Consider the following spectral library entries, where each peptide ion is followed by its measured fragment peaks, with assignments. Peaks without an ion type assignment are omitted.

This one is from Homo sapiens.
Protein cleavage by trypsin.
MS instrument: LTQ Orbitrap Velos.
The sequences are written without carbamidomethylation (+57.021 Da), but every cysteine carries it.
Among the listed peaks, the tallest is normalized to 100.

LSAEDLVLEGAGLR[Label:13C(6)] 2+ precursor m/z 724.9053
* 102.055  7 <imm E>
* 131.081  14 <int(SA-CO)>
* 159.076  16 <int(SA)>
* 164.112  8 <y1-NH3+>
* 171.112  4 <int(GL)>
* 173.092  9 <int(AE-CO)>
* 173.128  21 <a2+>
* 181.139  29 <y1+>
* 183.113  50 <b2-H2O+>
* 185.164  5 <int(LV-CO)>
* 186.087  2 <int(GAG)>
* 201.087  17 <int(AE)>
* 201.123  24 <b2+>
* 213.159  9 <int(LV)>
* 227.066  5 <int(ED-H2O)>
* 229.118  16 <int(DL)>
* 243.134  5 <int(LE)>
* 245.076  16 <int(ED)>
* 254.149  28 <b3-H2O+>
* 270.108  6 <int(SAE-H2O)>
* 272.159  4 <b3+>
* 277.194  4 <y2-NH3+>
* 288.119  9 <int(SAE)>
* 299.170  4 <int(GAGL)>
* 300.155  5 <int(LEG)>
* 316.113  30 <int(AED)>
* 328.186  10 <int(DLV)>
* 334.217  8 <y3-NH3+>
* 340.150  2 <int(EDL-H2O)>
* 351.242  8 <y3+>
* 358.161  11 <int(EDL)>
* 373.208  5 <a4+>
* 383.194  5 <b4-H2O+>
* 401.201  10 <b4+>
* 403.145  18 <int(SAED)>
* 422.280  5 <y4+>
* 429.198  6 <int(AEDL)>
* 479.302  70 <y5+>
* 488.235  7 <a5+>
* 498.218  13 <b5-H2O+>
* 516.228  14 <b5+>
* 590.333  5 <y6-H2O+>
* 591.323  2 <y6-NH3+>
* 608.344  41 <y6+>
* 611.301  2 <b6-H2O+>
* 704.408  5 <y7-NH3+>
* 721.428  100 <y7+>
* 820.496  74 <y8+>
* 933.580  35 <y9+>
* 1048.607  37 <y10+>
* 1159.645  4 <y11-H2O+>
* 1177.646  16 <y11+>
* 1248.684  16 <y12+>
* 1335.728  11 <y13+>
Match probability: 0.99

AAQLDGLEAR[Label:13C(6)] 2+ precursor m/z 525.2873
* 84.045  33 <imm E-H2O>
* 86.097  30 <imm L/I>
* 101.071  100 <imm Q>
* 115.087  50 <a2+>
* 143.081  40 <b2+>
* 164.112  4 <y1-NH3+>
* 171.112  5 <int(GL)>
* 181.138  28 <y1+>
* 200.102  16 <int(AQ)>
* 252.176  46 <y2+>
* 271.140  24 <b3+>
* 286.139  6 <int(LDG)>
* 364.193  4 <y3-NH3+>
* 381.217  17 <y3+>
* 445.243  6 <y8-H2O++>
* 551.324  64 <y5+>
* 666.352  47 <y6+>
* 779.437  38 <y7+>
Match probability: 0.99